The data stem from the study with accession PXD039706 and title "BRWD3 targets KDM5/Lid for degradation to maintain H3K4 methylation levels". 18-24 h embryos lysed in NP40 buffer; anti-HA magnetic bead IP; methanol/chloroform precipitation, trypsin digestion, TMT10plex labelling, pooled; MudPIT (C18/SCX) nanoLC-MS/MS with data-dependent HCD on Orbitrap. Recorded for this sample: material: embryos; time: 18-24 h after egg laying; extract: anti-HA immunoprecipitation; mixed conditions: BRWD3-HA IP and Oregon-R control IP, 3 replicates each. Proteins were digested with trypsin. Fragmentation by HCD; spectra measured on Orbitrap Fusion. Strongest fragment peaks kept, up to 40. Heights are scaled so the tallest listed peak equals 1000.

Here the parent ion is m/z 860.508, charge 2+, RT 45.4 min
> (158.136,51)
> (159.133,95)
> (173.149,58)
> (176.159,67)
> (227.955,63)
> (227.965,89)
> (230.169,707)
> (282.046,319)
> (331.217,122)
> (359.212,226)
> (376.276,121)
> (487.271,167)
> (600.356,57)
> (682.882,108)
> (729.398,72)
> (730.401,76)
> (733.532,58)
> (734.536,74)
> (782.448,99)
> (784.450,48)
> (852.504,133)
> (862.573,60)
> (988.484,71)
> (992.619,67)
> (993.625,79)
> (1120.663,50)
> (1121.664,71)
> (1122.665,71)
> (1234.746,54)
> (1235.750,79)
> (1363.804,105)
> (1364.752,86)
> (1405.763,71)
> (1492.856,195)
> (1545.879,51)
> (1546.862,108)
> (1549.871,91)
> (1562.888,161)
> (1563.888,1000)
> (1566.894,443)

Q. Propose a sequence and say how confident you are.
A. [TMT6plex]-EQLEEEK[TMT6plex]K[TMT6plex] (confidence 0.99)

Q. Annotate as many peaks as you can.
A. y1 +K[TMT6plex] 376.28, y2 +K[TMT6plex] 733.53, y3 +E 862.57, y5 +EE 1120.66, b1 +[TMT6plex]-E 359.21, b2 +Q 487.27, b3 +L 600.36, b4 +E 729.40, a1 331.22, intact tag 230.17

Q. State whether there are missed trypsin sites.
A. missed=1; after K7.

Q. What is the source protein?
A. Troponin T, skeletal muscle (up, P19351), residues 170 to 177 (other genes whose proteins hold it: 1).

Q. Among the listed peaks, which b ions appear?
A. b1, b2, b3 and b4.